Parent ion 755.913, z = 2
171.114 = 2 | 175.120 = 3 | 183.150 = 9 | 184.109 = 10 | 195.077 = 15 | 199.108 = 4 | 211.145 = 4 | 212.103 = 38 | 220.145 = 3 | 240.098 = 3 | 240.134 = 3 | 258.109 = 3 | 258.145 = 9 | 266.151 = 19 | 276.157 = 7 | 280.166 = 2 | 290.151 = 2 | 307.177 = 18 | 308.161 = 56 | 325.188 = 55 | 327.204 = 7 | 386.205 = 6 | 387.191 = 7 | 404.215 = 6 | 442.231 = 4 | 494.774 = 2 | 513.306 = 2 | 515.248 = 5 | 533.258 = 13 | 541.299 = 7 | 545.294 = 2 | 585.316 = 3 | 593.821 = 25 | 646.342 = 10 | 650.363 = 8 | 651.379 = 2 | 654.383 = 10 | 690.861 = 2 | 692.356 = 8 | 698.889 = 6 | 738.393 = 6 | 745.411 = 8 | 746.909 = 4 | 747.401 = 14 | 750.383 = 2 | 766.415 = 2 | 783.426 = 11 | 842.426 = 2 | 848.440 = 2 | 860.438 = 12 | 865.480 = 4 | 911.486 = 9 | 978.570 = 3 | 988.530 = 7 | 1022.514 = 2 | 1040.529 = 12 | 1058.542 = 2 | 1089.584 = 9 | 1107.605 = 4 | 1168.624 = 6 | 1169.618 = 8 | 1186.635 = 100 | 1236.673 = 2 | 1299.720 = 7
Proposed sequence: NPLPTKDVIEQEK [high]
Modifications: none; Bonds covered: 11 of 12; Protein match: Thymosin beta (733028, A0A8R2M5U8); Location: 220-232
Annotation:
  1186.635 y10
  308.161 b3-NH3
  325.188 b3
  212.103 b2
  593.821 y10++
  307.177 b3-H2O
  195.077 b2-NH3
  747.401 precursor-NH3++
  533.258 y4
  860.438 y7
  654.383 int PTKDVI
  184.109 a2
  646.342 y5
  1089.584 y9
  183.150 int PL-CO
  258.145 y2-H2O
  745.411 y6
  650.363 y11++
  1169.618 y10-NH3
  276.157 y2
  1299.720 y11
  387.191 y3-NH3
  988.530 y8
  327.204 int PTK
  541.299 int PTKDV
  404.215 y3
  1168.624 y10-H2O
  698.889 y12++
  386.205 y3-H2O
  515.248 y4-H2O
  211.145 int PL
  442.231 int PTKD
  199.108 int PT
  746.909 precursor-H2O++
  865.480 b8
  1107.605 b10
  258.109 int EQ
  240.098 int EQ-H2O
  978.570 b9
  171.114 int PT-CO
  766.415 b7
  494.774 y8++
  651.379 b6
  545.294 y9++
  842.426 y7-H2O

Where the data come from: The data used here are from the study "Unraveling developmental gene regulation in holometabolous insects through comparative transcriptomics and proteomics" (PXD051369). This one is from Bombyx mori. Conditions of this sample: material: whole animal; time: pupa, day 3 post-pupation; stage: pupa. Proteins were digested with trypsin. Data were collected with HCD fragmentation on Orbitrap Exploris 480.